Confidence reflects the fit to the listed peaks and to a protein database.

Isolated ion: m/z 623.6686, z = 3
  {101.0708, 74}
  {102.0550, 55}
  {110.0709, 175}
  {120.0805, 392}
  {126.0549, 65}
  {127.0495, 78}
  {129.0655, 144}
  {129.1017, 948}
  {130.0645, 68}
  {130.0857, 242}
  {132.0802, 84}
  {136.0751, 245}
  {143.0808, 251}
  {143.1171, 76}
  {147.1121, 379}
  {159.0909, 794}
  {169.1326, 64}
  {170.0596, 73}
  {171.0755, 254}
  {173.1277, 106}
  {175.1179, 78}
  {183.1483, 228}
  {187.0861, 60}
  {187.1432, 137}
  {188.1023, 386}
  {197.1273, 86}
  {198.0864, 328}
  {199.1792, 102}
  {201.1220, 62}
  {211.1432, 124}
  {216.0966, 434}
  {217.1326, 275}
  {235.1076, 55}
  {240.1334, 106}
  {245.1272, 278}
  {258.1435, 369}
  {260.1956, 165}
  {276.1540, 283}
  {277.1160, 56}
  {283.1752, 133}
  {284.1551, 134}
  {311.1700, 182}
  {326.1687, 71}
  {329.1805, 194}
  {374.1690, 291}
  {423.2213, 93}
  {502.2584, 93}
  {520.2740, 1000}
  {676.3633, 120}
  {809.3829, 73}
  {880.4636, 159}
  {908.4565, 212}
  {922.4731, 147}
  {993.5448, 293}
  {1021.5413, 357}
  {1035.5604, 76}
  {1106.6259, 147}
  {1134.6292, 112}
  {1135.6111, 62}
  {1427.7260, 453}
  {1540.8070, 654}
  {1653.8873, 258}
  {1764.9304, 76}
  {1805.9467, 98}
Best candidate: NTIIGFRDYLGVPFEK [99%]
Mods: none | Elemental formula: C88H133N21O24 | Calculated mass: 1867.9832 Da | Precursor mass error: +0.4 ppm | Backbone bonds with an ion: 8 of 15 | Order not shown by the fragments: N1-T2, G5-L10, G11-V12
Fragment annotation: y_4 520.2740, y_1-H2O 129.1017, y_13 1540.8070, y_12 1427.7260, b_2 216.0966, imm. F 120.0805, a_2 188.1023, y_1 147.1121, y_2-H2O 258.1435, b_2-H2O 198.0864, int. PFE 374.1690, y_2 276.1540, int. PF 245.1272, int. PF-CO 217.1326, y_14 1653.8873, imm. Y 136.0751, y_1-NH3 130.0857, b_3 329.1805, b_3-H2O 311.1700, y_6 676.3633, y_3 423.2213, y_4-H2O 502.2584, int. VP 197.1273, int. VP-CO 169.1326, int. FE 277.1160, imm. E 102.0550

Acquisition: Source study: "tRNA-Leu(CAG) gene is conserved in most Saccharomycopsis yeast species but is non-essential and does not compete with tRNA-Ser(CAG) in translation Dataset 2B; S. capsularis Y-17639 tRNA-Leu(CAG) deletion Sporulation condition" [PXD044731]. Organism: Saccharomycopsis capsularis. Sample details: strain: NRRL Y-17639; genotype: tRNA-Leu(CAG) deletion; material: cells; treatment: sporulation condition; medium: YM agar; time: 24 days at 25 °C. The digest was prepared with trypsin. Tandem mass spectra were obtained on Q Exactive. The software merged each recognised isotope cluster into one peak at charge 1.